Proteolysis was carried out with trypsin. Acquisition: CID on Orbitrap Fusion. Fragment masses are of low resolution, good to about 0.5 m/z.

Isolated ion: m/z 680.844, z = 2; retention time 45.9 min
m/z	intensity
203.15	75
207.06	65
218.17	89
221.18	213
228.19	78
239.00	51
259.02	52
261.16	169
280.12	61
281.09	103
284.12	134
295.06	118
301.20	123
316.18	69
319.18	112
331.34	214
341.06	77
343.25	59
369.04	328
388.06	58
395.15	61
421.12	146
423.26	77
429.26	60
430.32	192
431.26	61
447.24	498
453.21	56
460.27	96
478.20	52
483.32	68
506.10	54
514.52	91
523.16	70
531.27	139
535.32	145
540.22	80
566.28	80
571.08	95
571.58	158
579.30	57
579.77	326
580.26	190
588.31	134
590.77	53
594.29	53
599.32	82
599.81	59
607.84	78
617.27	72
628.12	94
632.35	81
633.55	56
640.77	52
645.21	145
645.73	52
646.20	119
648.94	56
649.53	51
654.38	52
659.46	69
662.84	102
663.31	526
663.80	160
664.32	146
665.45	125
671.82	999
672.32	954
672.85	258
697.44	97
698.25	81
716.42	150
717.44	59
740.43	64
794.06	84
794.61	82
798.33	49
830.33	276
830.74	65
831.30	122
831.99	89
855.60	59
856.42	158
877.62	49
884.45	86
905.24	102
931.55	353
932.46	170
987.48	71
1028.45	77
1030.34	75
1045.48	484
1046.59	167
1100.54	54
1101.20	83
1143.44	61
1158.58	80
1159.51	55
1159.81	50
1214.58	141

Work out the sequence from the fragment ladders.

The neutral mass of the precursor (m/z 680.844, 2+) is 1359.673 Da.

y ions: C-terminus first, starting mass water plus a proton (19.018):
y2 218.17: +199.15 = possibly A + K/Q (order not shown)
y3 331.34: +113.17 = L/I
y4 460.27: +128.93 = E
y5 588.31: +128.04 = K/Q
y6 716.42: +128.11 = K/Q
y7 830.33: +113.91 = N
y8 931.55: +101.22 = T
y9 1045.48: +113.93 = N
y10 1158.58: +113.10 = L/I
Remaining mass between the last y ion and MH+: 202.10 = possibly A + M, or D + S, or T + T (order not shown)

The b-ion series, read from the N-terminus, with a start of 1.007 (one proton):
b2 203.15: +202.14 = possibly A + M, or D + S, or T + T (order not shown)
b3 316.18: +113.03 = L/I
b4 430.32: +114.14 = N
b5 531.27: +100.95 = T
b ion 1030.34: +499.07 = a gap of unknown composition
b ion 1143.44: +113.10 = L/I
b ion 1214.58: +71.14 = A
Between the last b ion and the whole peptide (MH+ - H2O): 128.09 = K/Q

Combined: <202.14>LNTN(K/Q)(K/Q)ELA(K/Q). These steps give only the mass of each gap. Mass does not tell L from I, so L stands for either.

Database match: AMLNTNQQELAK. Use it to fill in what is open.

Gap 202.14 -> AM (202.078)
The peptide's calculated mass is 1359.682 Da.

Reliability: very strong
Peak annotations: 203.15 is b2 | 218.17 is y2 | 316.18 is b3 | 331.34 is y3 | 430.32 is b4 | 431.26 is b4 iso1 | 460.27 is y4 | 531.27 is b5 | 579.77 is y10^2+ | 588.31 is y5 | 671.82 is parent-H2O^2+ | 716.42 is y6 | 717.44 is y6 iso1 | 830.33 is y7 | 884.45 is b8-NH3 | 931.55 is y8 | 932.46 is y8 iso1 | 1028.45 is y9-NH3 | 1030.34 is b9 | 1045.48 is y9 | 1046.59 is y9 iso1 | 1143.44 is b10 | 1158.58 is y10 | 1159.51 is y10 iso1 | 1214.58 is b11